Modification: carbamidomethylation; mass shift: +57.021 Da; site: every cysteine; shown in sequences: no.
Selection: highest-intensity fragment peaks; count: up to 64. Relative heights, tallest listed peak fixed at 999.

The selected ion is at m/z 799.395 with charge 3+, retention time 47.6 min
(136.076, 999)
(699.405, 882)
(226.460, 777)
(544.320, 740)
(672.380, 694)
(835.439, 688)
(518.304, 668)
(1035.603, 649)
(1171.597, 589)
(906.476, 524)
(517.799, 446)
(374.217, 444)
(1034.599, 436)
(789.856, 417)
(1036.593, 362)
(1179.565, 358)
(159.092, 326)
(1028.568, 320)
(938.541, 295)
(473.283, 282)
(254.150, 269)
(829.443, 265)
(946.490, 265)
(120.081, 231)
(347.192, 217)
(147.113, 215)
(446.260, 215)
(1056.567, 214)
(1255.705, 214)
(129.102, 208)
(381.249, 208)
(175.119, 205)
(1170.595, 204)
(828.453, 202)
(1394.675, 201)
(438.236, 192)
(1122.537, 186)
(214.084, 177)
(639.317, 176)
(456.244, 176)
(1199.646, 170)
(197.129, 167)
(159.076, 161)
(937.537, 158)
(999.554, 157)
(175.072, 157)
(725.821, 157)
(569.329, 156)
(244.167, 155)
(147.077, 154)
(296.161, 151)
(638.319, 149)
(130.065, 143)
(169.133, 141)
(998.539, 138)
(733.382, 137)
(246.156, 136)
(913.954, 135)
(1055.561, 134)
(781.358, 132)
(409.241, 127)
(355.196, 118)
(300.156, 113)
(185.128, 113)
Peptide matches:
* ASLTTLASAWGGTGSEAYQAVQAR, probability 0.99
Formula: C103H162N30O36 | Calculated monoisotopic mass: 2395.1768 Da | Backbone bonds with an ion: 12 of 23 | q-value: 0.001 | Neutral mass: 2395.163 Da
Fragment matches: 175.119 (y1) | 246.156 (y2) | 374.217 (y3) | 473.283 (y4) | 544.320 (y5) | 672.380 (y6) | 835.439 (y7) | 906.476 (y8) | 1122.537 (y10) | 1179.565 (y11) | 1394.675 (y14) | 159.076 (b2) | 254.150 (b3-H2O) | 355.196 (b4-H2O) | 456.244 (b5-H2O) | 569.329 (b6-H2O) | 244.167 (a3) | 136.076 (Y immonium) | 159.092 (W immonium)

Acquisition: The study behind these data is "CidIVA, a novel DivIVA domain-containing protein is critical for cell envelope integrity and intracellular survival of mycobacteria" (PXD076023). Recorded for this sample: organism: Mycobacterium smegmatis; material: cell lysate immunoprecipitate; treatment: anti-FLAG pull-down; time: 12 h growth. The digesting enzyme was trypsin. Precursors were fragmented using HCD; instrument: orbitrap.